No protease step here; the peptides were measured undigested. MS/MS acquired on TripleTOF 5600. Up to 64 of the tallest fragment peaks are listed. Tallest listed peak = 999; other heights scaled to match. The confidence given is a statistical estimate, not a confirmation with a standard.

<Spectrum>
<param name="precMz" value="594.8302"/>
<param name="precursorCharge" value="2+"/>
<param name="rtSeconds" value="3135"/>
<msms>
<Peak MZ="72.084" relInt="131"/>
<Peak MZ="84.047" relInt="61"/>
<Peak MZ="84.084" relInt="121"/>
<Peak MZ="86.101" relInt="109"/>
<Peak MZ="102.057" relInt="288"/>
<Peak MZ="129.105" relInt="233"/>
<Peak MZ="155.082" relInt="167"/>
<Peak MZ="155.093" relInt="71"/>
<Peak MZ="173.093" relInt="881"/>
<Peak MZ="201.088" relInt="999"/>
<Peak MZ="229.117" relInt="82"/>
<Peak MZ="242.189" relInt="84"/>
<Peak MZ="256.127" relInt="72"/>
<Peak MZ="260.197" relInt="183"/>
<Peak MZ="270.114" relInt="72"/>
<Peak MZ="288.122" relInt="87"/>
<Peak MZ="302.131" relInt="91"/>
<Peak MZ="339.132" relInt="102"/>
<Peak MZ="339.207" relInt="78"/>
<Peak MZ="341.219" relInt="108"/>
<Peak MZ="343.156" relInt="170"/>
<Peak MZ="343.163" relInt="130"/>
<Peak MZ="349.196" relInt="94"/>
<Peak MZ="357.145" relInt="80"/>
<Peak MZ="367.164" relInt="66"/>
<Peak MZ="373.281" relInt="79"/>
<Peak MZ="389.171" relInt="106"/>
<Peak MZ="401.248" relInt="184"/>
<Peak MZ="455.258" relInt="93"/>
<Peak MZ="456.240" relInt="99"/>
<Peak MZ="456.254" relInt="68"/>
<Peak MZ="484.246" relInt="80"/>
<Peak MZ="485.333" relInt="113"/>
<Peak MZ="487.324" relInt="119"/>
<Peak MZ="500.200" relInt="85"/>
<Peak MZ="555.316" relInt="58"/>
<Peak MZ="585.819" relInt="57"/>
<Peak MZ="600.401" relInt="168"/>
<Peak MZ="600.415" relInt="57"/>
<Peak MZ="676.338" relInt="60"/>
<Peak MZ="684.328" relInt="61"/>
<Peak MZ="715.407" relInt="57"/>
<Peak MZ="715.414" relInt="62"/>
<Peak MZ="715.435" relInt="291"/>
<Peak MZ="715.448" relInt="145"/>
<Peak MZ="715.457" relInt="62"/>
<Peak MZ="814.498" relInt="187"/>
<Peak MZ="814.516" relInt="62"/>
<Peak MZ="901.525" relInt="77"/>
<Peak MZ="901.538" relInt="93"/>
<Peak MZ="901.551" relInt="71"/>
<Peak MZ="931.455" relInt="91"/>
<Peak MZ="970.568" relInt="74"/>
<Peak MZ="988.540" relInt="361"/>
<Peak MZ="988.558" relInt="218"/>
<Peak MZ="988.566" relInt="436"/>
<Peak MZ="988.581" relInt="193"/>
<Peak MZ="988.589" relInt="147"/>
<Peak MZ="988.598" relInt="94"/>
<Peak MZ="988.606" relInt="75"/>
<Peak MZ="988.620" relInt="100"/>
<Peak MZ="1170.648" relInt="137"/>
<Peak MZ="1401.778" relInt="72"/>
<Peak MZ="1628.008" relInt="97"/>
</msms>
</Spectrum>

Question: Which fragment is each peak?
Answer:
  173.09 a2
  201.09 b2
  229.12 internal DL
  260.20 y2
  288.12 b3
  341.22 internal LNL
  343.16 internal DLN
  357.15 b4-H2O
  373.28 y3
  487.32 y4
  585.82 p-H2O^2+
  600.40 y5
  684.33 b7-H2O
  715.44 y6
  814.50 y7
  901.54 y8
  970.57 y9-H2O
  988.57 y9

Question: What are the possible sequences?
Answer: AESSVDLNLKL [secure, 99%]

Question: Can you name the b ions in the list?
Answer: b2 and b3.

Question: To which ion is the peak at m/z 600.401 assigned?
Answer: m/z 600.401 is y5: the last 5 residues (LNLKL), charge 1+.

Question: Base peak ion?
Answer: The ion at m/z 201.088 is b2, corresponding to the first 2 residues (AE), charge 1+.

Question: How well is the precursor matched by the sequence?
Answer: The theoretical m/z is 594.8272, which gives an error of +5.1 ppm.